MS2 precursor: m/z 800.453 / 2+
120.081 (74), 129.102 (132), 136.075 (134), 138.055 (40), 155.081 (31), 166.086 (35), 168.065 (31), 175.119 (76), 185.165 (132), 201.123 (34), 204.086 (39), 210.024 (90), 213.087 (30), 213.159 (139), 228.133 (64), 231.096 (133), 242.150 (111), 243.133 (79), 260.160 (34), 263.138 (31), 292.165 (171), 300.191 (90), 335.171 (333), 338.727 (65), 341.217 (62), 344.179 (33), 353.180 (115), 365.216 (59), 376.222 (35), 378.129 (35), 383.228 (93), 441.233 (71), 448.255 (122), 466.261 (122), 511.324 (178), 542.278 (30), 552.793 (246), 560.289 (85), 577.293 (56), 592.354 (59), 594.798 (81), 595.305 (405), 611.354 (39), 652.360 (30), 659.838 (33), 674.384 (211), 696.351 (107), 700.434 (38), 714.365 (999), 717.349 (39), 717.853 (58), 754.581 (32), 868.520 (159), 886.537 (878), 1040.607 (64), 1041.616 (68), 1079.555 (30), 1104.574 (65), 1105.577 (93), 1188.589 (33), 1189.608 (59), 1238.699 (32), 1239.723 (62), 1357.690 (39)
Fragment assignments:
560.289  y5
714.365  y7 +PG
213.159  b2 +IV
376.222  b3 +Y
700.434  b6 +KPV
886.537  b8 +SV
1040.607  b10 +PG
1238.699  b12 +PT
231.096  y2-H2O
344.179  y3-H2O
542.278  y5-H2O
696.351  y7-H2O
868.520  b8-H2O
611.354  b12-NH3²⁺
185.165  a2
155.081  internal PG
243.133  internal LE
263.138  internal VY
292.165  internal YK
353.180  internal PGPT
383.228  internal PVSV
441.233  internal PTLE
466.261  internal PGPTL
595.305  internal PGPTLE
136.075  Y immonium
1041.616  b10 isotope
Proposed peptide: IVYKPVSVPGPTLET, probable
Theoretical neutral mass: 1598.8920 Da
Cleavages seen: 6 of 14
Species: Homo sapiens
Residues the ladder does not order: I1-V2, K4-V6, S7-V8, P9-G10, P11-T12, L13-T15

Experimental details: Derived from Homo sapiens. Label-free proteomic comparison of nasal mucosal tissue from patients with chronic rhinosinusitis and matched non-CRS control subjects, to find differentially expressed proteins linked to epithelial-mesenchymal transition. Only one CRS patient run is present in this deposit. The sample: material: nasal mucosa tissue; clinical group: chronic rhinosinusitis. Protease used: trypsin. Measured on Q Exactive HF (HCD).